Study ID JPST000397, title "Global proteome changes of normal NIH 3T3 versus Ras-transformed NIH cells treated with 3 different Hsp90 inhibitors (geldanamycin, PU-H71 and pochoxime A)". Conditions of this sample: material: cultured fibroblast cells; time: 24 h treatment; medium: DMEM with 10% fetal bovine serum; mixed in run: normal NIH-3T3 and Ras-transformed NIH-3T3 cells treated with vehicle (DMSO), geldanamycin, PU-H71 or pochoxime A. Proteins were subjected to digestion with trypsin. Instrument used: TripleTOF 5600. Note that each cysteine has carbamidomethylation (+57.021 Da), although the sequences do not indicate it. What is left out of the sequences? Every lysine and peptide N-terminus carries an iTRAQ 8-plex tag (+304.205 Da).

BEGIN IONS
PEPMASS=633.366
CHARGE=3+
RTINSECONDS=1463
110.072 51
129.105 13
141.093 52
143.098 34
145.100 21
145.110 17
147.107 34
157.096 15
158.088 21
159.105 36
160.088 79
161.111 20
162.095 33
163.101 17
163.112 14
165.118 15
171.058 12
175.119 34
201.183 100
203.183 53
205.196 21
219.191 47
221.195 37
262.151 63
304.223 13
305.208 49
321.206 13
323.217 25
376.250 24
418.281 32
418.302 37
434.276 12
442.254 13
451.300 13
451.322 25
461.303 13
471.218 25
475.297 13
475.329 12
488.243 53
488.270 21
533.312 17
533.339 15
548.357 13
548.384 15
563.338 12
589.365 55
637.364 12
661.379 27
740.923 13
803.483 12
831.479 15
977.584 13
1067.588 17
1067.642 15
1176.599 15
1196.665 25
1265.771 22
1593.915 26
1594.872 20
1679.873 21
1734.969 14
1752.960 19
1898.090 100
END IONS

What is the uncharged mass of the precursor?
Applying (m/z − 1.00728) × 3 yields 1897.076 Da.

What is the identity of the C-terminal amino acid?
R, that is, arginine.

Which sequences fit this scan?
LGNIEFKPESR 0.99

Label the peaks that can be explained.
175.12 = y1; 262.15 = y2; 488.24 = y4; 1196.67 = y7; 418.30 = b1; 589.37 = b3; 831.48 = b5; 471.22 = y4-NH3; 1898.09 = p

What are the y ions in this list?
y1, y2, y4 and y7.

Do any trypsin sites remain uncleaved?
Missed cleavages: none.

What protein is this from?
Unconventional myosin-Ib (Myo1b, P46735), residues 281 to 291.

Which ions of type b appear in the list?
b1, b3 and b5.